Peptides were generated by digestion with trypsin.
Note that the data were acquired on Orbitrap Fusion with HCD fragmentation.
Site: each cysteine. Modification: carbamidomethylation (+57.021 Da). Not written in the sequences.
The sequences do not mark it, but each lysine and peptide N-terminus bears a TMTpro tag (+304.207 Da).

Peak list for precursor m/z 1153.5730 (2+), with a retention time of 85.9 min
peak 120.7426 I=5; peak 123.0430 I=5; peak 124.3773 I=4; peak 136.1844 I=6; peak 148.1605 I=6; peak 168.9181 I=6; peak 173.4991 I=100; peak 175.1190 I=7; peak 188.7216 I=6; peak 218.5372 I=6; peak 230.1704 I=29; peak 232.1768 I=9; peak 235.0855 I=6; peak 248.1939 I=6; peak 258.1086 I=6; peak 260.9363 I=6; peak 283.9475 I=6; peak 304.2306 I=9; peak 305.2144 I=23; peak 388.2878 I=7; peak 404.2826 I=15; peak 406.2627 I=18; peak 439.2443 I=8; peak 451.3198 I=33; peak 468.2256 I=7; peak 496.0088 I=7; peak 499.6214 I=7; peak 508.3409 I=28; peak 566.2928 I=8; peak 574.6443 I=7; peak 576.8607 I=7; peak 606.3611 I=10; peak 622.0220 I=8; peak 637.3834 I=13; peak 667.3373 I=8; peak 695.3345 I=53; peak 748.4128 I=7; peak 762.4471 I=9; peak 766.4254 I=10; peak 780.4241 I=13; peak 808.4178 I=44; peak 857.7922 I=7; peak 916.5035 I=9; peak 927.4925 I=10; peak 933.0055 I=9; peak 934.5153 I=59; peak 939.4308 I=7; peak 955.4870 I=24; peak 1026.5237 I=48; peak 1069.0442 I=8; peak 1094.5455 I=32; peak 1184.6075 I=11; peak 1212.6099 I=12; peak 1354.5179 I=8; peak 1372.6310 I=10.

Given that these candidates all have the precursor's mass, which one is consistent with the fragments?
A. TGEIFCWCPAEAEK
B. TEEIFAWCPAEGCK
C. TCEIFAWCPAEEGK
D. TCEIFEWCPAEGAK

Best fit: C
How many b and y ions does each candidate match? 2 for A, 2 for B, 14 for C and 6 for D.

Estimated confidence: 99%
Identified fragments:
934.5153: y6
695.3345: b3
1026.5237: b6
808.4178: b4
451.3198: y1
1094.5455: y7
508.3409: y2
955.4870: b5
305.2144: whole tag
406.2627: b1
780.4241: a4
637.3834: y3
1212.6099: b7
1184.6075: a7
766.4254: y4
1372.6310: b8
927.4925: a5
916.5035: y6-H2O
667.3373: a3
566.2928: b2
748.4128: y4-H2O